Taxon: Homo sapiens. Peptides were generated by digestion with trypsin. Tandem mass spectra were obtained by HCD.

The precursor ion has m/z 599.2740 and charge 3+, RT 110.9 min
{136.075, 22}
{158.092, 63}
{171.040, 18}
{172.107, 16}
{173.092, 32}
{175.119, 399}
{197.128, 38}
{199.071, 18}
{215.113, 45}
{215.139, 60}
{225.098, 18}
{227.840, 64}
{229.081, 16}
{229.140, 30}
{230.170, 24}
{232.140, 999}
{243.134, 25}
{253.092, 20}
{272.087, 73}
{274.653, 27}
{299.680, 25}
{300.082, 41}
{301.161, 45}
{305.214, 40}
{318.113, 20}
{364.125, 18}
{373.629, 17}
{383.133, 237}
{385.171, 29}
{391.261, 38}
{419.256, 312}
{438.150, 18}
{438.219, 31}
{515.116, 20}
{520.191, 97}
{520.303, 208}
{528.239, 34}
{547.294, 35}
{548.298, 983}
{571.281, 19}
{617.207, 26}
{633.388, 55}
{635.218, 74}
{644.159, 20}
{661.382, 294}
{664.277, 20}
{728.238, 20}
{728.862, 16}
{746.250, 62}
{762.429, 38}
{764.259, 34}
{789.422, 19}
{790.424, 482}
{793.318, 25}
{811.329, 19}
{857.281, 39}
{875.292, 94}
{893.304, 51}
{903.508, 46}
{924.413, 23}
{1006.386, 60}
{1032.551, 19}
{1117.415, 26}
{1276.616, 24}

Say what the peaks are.
175.119 (y1) | 232.140 (y2) | 383.133 (y3) | 520.191 (y4) | 635.218 (y5) | 318.113 (y5^2) | 764.259 (y6) | 893.304 (y7) | 1006.386 (y8) | 419.256 (b1) | 548.298 (b2) | 661.382 (b3) | 790.424 (b4) | 903.508 (b5) | 1032.551 (b6) | 1276.616 (b8) | 158.092 (y1-NH3) | 215.113 (y2-NH3) | 617.207 (y5-H2O) | 746.250 (y6-H2O) | 373.629 (y6-H2O^2) | 875.292 (y7-H2O) | 438.150 (y7-H2O^2) | 1117.415 (y9-H2O) | 391.261 (a1) | 520.303 (a2) | 633.388 (a3) | 762.429 (a4) | 215.139 (int EI-CO) | 225.098 (int DH-CO) | 243.134 (int EI) | 253.092 (int DH) | 305.214 (cleaved tag)

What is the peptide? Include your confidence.
[TMTpro]-NEIEIEEDHC[Trioxidation]GR
How sure: high